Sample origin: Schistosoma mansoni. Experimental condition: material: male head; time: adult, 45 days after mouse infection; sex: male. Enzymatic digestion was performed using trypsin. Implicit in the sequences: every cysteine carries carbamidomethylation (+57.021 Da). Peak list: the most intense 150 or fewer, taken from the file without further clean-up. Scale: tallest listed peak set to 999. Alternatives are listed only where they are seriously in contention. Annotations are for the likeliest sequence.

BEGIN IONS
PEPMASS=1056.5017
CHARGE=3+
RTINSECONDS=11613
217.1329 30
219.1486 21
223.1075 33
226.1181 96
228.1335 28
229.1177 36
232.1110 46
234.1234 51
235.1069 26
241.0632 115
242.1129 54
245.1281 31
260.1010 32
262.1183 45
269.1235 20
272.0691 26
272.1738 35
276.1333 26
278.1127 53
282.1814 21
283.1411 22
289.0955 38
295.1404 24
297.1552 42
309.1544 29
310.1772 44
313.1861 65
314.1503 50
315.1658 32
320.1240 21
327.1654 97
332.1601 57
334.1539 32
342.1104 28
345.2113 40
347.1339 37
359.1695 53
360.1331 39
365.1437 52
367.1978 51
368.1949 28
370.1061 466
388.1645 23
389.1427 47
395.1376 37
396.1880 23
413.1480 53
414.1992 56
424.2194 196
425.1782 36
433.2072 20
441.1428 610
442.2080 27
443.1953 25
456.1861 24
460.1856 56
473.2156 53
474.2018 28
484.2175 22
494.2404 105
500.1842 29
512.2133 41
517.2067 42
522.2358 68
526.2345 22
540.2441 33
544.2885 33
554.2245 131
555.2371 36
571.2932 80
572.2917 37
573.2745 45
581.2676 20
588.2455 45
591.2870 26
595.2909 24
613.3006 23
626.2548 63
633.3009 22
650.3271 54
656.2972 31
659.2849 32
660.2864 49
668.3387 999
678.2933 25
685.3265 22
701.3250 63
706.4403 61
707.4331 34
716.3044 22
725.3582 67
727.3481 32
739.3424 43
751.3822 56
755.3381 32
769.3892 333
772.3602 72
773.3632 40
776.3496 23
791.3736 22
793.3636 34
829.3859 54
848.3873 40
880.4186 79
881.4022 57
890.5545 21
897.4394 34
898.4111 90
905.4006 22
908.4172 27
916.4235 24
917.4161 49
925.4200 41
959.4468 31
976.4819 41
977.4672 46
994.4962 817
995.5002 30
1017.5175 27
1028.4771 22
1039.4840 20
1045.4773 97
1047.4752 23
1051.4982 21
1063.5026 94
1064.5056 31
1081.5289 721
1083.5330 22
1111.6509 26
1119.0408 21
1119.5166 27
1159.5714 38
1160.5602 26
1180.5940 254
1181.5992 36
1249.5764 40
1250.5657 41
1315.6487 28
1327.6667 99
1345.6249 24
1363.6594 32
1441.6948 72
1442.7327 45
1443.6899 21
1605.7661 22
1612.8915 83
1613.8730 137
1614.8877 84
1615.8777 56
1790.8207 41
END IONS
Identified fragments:
mz,ion
310.1772,y2
367.1978,y3
424.2194,y4
571.2932,y5
668.3387,y6
769.3892,y7
897.4394,y8
994.4962,y9
1081.5289,y10
1180.5940,y11
1327.6667,y12
1441.6948,y13
313.1861,b3
473.2156,b4
701.3250,b6
772.3602,b7
829.3859,b8
916.4235,b9
1063.5026,b10
1249.5764,b11
751.3822,y7-H2O
880.4186,y8-NH3
976.4819,y9-H2O
977.4672,y9-NH3
456.1861,b4-NH3
755.3381,b7-NH3
898.4111,b9-H2O
1045.4773,b10-H2O
1345.6249,b12-NH3
217.1329,int. PF-CO
226.1181,int. PQ
228.1335,int. IN
229.1177,int. VE
234.1234,int. NF-CO
235.1069,int. SF
245.1281,int. PF
262.1183,int. NF
278.1127,int. YN
289.0955,int. QC
297.1552,int. INS-H2O
309.1544,int. PQT-H2O
315.1658,int. INS
327.1654,int. PQT
334.1539,int. FW
347.1339,int. NSY-H2O
359.1695,int. PFGG
360.1331,int. AQC
365.1437,int. NSY
388.1645,int. QCV
414.1992,int. SPQT
425.1782,int. YNF
460.1856,int. CVEA
512.2133,int. SYNF
517.2067,int. QCVE
522.2358,int. PFGGY
572.2917,y5 13C
773.3632,b7 13C
995.5002,y9 13C
1064.5056,b10 13C
1181.5992,y11 13C
Peptide matches: {"IAQCVEAGSFWINSYNFVSPQTPFGGYK": "99%"}
Monoisotopic mass: 3166.4859 Da; Precursor error: -0.8 ppm; Matched intensity: 58%; Cleavages seen: 20 of 27; Precursor neutral mass: 3166.483 Da; Order not fixed by the main ion series: I1-Q3, V5-E6, I12-Y15, Y27-K28